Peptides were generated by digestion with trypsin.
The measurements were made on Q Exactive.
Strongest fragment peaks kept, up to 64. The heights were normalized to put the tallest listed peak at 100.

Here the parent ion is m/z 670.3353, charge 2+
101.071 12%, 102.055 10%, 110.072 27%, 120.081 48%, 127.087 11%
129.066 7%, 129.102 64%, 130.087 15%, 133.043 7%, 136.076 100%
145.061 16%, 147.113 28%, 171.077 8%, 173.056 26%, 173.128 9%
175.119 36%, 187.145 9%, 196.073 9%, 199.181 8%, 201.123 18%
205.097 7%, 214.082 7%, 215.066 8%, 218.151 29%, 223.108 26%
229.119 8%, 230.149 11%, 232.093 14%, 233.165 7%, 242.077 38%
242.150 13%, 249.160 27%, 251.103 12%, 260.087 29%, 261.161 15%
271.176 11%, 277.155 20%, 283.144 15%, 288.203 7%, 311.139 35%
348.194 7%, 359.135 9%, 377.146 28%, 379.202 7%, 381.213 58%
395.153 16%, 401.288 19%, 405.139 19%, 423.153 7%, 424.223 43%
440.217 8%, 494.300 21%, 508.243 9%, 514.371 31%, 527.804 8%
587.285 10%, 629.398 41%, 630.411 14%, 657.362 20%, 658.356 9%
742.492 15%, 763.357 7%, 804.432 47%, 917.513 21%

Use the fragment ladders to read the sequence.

Converting the precursor at m/z 670.3353 (2+) to neutral mass gives 1338.656 Da.

The y ladder begins at 19.018 (water plus a proton) and is read from the C-terminus:
y1 147.113: +128.095 = K
y2 218.151: +71.038 = A
y3 381.213: +163.062 = Y
y4 494.300: +113.087 = L/I
y5 657.362: +163.062 = Y
y6 804.432: +147.070 = F
y7 917.513: +113.081 = L/I
From the last y ion to the whole peptide (MH+): 422.15 = a stretch of undetermined residues

b fragments, read from the N-terminus, starting with one proton (1.007):
b2 173.056: +172.049 = a gap, perhaps D + G
b3 260.087: +87.031 = S
b4 423.153: +163.066 = Y

Reading, N- to C-terminus: {172.049}SYLFYLYAK (unresolved stretches are given as masses). Read L as L or I.

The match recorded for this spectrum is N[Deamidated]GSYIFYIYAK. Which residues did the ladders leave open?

The gap of 172.049 is N[Deamidated]G, calculated 172.048.
Whole peptide: calculated 1338.650 Da, measured 1338.656.

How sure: very strong
Ion assignments:
imm F 120.081
y1-H2O 129.102
y1-NH3 130.087
imm Y 136.076
a2 145.061
y1 147.113
b2 173.056
y2-NH3 201.123
y2 218.151
int SY-CO 223.108
a3 232.093
int IF-CO 233.165
b3-H2O 242.077
int YI-CO 249.160
int SY 251.103
b3 260.087
int IF 261.161
int YI 277.155
int FY-CO 283.144
int FY 311.139
int IYA 348.194
y3 381.213
b4-H2O 405.139
b4 423.153
int YIF 424.223
int YIY 440.217
y4 494.300
int YIFY 587.285
y5 657.362
y6 804.432
y7 917.513